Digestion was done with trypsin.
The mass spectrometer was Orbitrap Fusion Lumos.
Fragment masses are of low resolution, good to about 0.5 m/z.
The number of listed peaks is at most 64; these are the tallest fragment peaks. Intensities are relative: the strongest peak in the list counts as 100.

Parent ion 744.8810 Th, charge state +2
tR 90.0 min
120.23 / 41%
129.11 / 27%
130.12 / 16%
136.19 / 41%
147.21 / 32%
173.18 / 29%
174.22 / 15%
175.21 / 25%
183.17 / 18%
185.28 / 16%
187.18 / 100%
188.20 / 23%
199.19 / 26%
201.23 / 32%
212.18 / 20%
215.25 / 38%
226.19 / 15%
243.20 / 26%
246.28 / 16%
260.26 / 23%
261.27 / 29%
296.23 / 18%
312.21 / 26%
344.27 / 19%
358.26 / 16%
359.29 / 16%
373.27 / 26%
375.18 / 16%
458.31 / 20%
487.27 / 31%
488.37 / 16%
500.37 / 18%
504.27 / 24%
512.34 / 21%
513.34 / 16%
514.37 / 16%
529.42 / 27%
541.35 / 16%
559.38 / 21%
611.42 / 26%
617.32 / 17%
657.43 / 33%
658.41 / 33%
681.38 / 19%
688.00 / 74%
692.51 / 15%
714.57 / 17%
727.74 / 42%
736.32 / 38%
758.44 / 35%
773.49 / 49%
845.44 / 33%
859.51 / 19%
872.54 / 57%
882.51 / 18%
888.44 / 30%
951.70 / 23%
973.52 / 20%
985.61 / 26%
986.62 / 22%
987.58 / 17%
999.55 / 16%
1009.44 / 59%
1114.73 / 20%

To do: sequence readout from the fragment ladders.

The precursor at m/z 744.8810, charge 2+, has a neutral mass of 1487.747 Da.

y series, reading in from the C-terminus, initial value water plus a proton (19.018):
y1 147.21: +128.19 = K/Q
y2 260.26: +113.05 = L/I
y3 373.27: +113.01 = L/I
y4 488.37: +115.10 = D
y5 559.38: +71.01 = A
y6 658.41: +99.03 = V
y7 773.49: +115.08 = D
y8 872.54: +99.05 = V
y9 985.61: +113.07 = L/I
y10 1114.73: +129.12 = E
Between the last y ion and the whole peptide (MH+): 374.02 = an open gap

b-ion series, N-terminus onward, starting at 1.007 (a proton):
b2 212.18: +211.17 = a gap, perhaps N + P
b3 375.18: +163.00 = a gap consistent with Y
b4 504.27: +129.09 = E
b5 617.32: +113.05 = L/I

Together the steps give [211.17][163.00]ELVDVADLL(K/Q), with each open stretch written as its mass. L stands for leucine or isoleucine, which have the same mass.

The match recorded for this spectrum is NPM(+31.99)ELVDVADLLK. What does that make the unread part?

- NP: calculated 211.096, observed 211.17
- M(+31.99): calculated 163.030, observed 163.00
Calculated mass 1487.754 Da; observed 1487.747 Da.

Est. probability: 90%
Peaks accounted for:
129.11 y1-18
147.21 y1
212.18 b2
243.20 y2-17
260.26 y2
373.27 y3
375.18 b3
487.27 b4-17
488.37 y4
504.27 b4
541.35 y5-18
559.38 y5
617.32 b5
658.41 y6
688.00 y12^2
736.32 p-18^2
773.49 y7
872.54 y8
973.52 a9
985.61 y9
1114.73 y10